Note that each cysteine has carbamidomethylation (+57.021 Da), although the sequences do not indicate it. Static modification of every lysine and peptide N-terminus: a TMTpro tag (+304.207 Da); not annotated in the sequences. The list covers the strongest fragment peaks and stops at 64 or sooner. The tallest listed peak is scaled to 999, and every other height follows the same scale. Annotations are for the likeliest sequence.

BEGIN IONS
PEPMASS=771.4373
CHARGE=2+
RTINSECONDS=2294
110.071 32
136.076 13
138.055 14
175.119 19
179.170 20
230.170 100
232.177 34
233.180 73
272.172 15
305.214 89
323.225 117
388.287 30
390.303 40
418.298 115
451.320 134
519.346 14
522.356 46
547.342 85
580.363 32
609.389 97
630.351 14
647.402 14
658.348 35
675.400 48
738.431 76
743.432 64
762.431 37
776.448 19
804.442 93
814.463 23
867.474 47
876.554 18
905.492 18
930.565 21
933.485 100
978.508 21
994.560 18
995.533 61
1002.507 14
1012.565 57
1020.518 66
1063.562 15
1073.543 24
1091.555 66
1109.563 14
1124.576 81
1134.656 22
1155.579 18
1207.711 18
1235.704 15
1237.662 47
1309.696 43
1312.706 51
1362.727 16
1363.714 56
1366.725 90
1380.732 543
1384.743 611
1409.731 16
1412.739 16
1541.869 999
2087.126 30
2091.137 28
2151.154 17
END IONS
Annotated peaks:
m/z 451.320: y1
m/z 522.356: y2
m/z 609.389: y3
m/z 738.431: y4
m/z 867.474: y5
m/z 995.533: y6
m/z 1124.576: y7
m/z 418.298: b1
m/z 547.342: b2
m/z 675.400: b3
m/z 804.442: b4
m/z 933.485: b5
m/z 1020.518: b6
m/z 1091.555: b7
m/z 978.508: y6-NH3
m/z 1002.507: b6-H2O
m/z 1073.543: b7-H2O
m/z 390.303: a1
m/z 519.346: a2
m/z 647.402: a3
m/z 776.448: a4
m/z 905.492: a5
m/z 1063.562: a7
m/z 762.431: p-H2O++
m/z 1541.869: p
m/z 305.214: whole tag
Assignment: LEQEESAK, 99%
Modifications: only the fixed ones
Formula: C54[13C]14H114N12[15N]4O23
Calculated monoisotopic mass: 1540.8594 Da
Bond coverage: 7 of 7
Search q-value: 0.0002
Protein match: Golgin subfamily A member 4 (Golga4, Q5U4E6)
Taxon: Rattus norvegicus
Order taken from the database: none

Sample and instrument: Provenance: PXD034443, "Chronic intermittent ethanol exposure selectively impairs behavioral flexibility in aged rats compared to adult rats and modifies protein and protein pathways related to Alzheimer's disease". The sample originates from Rattus norvegicus. Sample details: material: hippocampus; time: aged (70 weeks old at start); tmt mix: ethanol gavage and water gavage rats; fraction: 16. Enzymatic digestion was performed using trypsin. Spectra from Q Exactive HF.